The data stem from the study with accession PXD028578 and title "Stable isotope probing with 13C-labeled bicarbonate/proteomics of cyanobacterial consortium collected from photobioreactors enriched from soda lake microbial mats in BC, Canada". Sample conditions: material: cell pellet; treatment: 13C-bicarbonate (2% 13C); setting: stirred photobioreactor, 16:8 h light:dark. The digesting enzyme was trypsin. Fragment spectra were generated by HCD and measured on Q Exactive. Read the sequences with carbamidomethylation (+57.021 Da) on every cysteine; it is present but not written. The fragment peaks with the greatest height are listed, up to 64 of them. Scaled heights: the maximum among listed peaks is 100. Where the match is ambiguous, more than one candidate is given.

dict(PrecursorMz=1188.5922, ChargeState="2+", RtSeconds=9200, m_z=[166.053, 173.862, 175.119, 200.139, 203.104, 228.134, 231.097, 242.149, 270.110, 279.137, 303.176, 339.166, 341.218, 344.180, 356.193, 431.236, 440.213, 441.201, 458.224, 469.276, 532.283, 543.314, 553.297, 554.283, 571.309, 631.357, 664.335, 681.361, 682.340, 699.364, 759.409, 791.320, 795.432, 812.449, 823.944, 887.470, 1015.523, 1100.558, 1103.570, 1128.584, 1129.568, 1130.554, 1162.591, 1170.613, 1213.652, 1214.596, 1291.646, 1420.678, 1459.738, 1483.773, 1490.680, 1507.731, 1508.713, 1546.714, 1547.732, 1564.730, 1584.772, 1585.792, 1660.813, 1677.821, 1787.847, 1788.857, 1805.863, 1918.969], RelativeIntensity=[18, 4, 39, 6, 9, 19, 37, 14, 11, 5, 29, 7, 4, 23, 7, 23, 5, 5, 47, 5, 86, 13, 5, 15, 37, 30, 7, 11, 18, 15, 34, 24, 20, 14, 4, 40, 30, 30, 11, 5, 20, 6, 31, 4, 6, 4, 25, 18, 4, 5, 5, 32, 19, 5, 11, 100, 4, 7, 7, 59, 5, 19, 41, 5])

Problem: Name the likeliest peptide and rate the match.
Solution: TELNIQLGSEEFQQQVTQQR (99%)

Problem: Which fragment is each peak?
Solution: 1564.730 [y13]; 532.283 [y4]; 1677.821 [y14]; 458.224 [b4]; 1805.863 [y15]; 887.470 [y7]; 175.119 [y1]; 231.097 [b2]; 571.309 [b5]; 759.409 [y6]; 1507.731 [y12]; 1162.591 [y9]; 1015.523 [y8]; 631.357 [y5]; 303.176 [y2]; 1291.646 [y10]; 344.180 [b3]; 431.236 [y3]; 795.432 [b7-17]; 1129.568 [y19-17(2+)]; 228.134 [int. LN]; 1788.857 [y15-17]; 682.340 [b6-17]; 1420.678 [y11]; 699.364 [b6]; 554.283 [b5-17]; 242.149 [int. IQ]; 812.449 [b7]; 543.314 [a5]; 681.361 [b6-18]; 203.104 [a2]; 356.193 [int. NIQ]; 1660.813 [y14-17]; 200.139 [int. LN-28]; 1546.714 [y13-18]; 553.297 [b5-18]; 1787.847 [y15-18]; 1490.680 [y12-17]; 441.201 [b4-17]; 1918.969 [y16]; 440.213 [b4-18]; 469.276 [int. LNIQ]; 341.218 [int. LNI]; 1214.596 [b11]

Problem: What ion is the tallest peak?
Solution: m/z: 1564.730 | Ion: y13 | Description: the last 13 residues (GSEEFQQQVTQQR), charge 1+

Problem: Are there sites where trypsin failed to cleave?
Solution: Missed cleavages: none.

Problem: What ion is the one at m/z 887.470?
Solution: The peak at m/z 887.470 belongs to y7, i.e. the last 7 residues (QQVTQQR), charge 1+.

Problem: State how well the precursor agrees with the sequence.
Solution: Calculated m/z 1188.5931 implies an error of -0.8 ppm.